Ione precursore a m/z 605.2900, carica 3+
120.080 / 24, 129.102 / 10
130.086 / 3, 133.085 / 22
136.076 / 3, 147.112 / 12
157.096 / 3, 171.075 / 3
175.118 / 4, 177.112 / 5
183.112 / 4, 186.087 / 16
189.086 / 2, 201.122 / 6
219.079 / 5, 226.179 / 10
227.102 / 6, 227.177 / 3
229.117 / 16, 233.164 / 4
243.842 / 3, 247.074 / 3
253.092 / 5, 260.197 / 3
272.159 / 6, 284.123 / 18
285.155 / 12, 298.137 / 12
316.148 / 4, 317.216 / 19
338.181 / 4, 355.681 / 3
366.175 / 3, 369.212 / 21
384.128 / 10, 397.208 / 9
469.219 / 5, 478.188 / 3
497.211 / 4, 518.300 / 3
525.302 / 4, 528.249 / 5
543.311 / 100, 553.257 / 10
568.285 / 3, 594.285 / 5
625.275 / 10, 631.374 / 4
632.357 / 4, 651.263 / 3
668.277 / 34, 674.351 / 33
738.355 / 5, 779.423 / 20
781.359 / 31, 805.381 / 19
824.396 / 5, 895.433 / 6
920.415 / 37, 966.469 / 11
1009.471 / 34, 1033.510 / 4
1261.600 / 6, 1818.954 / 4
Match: [+43.0058]-AAVMHDILDMMPEGIK
P(correct): 99%
Molecular formula: C77H128N20O24S3 | Calculated monoisotopic mass: 1812.8572 Da | Precursor error: -5.0 ppm | Matched intensity: 66% | Cleavages seen: 12 of 15 | Observed mass: 1812.848 Da | Order taken from the database: A1-A2, M4-H5, P12-E13
Explained peaks:
129.102	y1-H2O
130.086	y1-NH3
147.112	y1
186.087	b2
201.122	int DI-CO
219.079	int DM-CO
227.102	int PE
229.117	int DI
247.074	int DM
253.092	int HD
260.197	y2
272.159	y5(2+)
284.123	int PEG
285.155	b3
317.216	y3
366.175	int HDI
397.208	int PEGI
525.302	y5-H2O
543.311	y5
553.257	b5
668.277	b6
674.351	y6
781.359	b7
805.381	y7
920.415	y8
1009.471	b9
1033.510	y9
1261.600	y11

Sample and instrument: The sample was obtained from Homo sapiens. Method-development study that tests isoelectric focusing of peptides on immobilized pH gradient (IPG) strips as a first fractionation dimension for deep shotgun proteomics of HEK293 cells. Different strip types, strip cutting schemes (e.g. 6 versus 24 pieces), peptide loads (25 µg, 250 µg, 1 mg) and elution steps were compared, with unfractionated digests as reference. Sample details: run type: fraction series; strain: HEK293; material: cells; dose: 1 mg peptide; fraction: 01. Protease used: trypsin. For these spectra the fragmentation method was HCD.